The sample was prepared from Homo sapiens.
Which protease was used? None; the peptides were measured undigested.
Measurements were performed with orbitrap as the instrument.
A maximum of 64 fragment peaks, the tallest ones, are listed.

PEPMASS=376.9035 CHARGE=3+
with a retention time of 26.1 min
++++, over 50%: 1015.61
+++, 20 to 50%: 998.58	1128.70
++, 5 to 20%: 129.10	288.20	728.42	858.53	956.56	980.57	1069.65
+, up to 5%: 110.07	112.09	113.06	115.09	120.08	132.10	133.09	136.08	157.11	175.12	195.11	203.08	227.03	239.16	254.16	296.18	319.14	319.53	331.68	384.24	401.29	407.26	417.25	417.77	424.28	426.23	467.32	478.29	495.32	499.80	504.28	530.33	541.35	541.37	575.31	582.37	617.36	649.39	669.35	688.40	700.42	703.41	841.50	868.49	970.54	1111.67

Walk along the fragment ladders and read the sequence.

The precursor is at m/z 376.9035, its charge is 3+, and its neutral mass is 1127.689 Da.

y series, C-terminal end first, starting from the mass of water plus a proton (19.018):
y1 132.10: +113.08 = L/I
y2 288.20: +156.10 = R
y3 401.29: +113.09 = L/I
y4 530.33: +129.04 = E
y5 617.36: +87.03 = S
y6 688.40: +71.04 = A
Last y ion to whole peptide (MH+): 440.30 = a stretch that the mass alone does not identify

b ions in order from the N-terminus, measured from a proton (1.007):
b(n) 728.42: +727.41 = a stretch that the mass alone does not identify
b(n) 841.50: +113.08 = L/I
(MH+ - H2O) less the final b ion: 269.19 = possibly L/I + R (order not shown)

These singly charged ions give only part of the sequence: <440.30>ASELRL. Read L as L or I.

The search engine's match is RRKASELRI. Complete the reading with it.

440.30 = RRK (calculated 440.297)
Its calculated mass is 1127.689 Da, and the precursor gives 1127.689.

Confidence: 0.99
Assignments: immonium R-17 (112.09); y1 (132.10); b2(2+) (157.11); y2 (288.20); b2-17 (296.18); y3 (401.29); b3-17 (424.28); y8-17(2+) (478.29); b4-17 (495.32); y4 (530.33); y5 (617.36); y6 (688.40); a6 (700.42); b6 (728.42); b7 (841.50); b8-17 (980.57); p (1128.70)